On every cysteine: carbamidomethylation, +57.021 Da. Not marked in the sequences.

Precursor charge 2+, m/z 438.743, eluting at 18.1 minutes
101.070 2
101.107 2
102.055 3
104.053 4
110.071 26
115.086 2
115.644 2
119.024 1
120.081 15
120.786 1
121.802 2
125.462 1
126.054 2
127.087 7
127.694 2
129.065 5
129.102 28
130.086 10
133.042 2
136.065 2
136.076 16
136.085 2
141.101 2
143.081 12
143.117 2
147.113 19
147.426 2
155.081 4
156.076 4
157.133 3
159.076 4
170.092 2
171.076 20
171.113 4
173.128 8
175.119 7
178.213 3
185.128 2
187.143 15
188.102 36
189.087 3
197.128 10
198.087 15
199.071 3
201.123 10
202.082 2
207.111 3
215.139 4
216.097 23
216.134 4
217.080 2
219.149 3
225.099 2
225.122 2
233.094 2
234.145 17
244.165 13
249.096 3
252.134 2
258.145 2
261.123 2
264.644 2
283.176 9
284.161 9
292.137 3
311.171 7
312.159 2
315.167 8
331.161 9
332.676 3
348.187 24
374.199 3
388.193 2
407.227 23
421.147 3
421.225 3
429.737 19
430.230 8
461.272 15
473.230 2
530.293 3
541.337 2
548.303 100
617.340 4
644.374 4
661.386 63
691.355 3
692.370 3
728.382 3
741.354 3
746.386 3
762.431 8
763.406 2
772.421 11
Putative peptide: NTISINSK
Confidence: 0.99
PTMs: none
Calculated mass: 875.4712 Da
Matched intensity: 60%
Cleavages seen: 7 of 7
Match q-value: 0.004
Observed mass: 875.471 Da
Labelled peaks:
m/z 147.11: y1
m/z 234.15: y2
m/z 348.19: y3
m/z 461.27: y4
m/z 548.30: y5
m/z 661.39: y6
m/z 762.43: y7
m/z 216.10: b2
m/z 129.10: y1-H2O
m/z 130.09: y1-NH3
m/z 216.13: y2-H2O
m/z 331.16: y3-NH3
m/z 530.29: y5-H2O
m/z 198.09: b2-H2O
m/z 199.07: b2-NH3
m/z 311.17: b3-H2O
m/z 312.16: b3-NH3
m/z 188.10: a2
m/z 429.74: parent-H2O(2+)
m/z 430.23: parent-NH3(2+)
m/z 173.13: internal IS-CO
m/z 187.14: internal TI-CO
m/z 197.13: internal TI-H2O
m/z 201.12: internal IS
m/z 202.08: internal NS
m/z 215.14: internal TI
m/z 315.17: internal SIN
m/z 101.11: immonium K

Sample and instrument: Sample details: run type: standard; material: synthetic tryptic peptide pool. Fragmentation: HCD; instrument: Orbitrap Fusion ETD. The peptides are synthetic standards.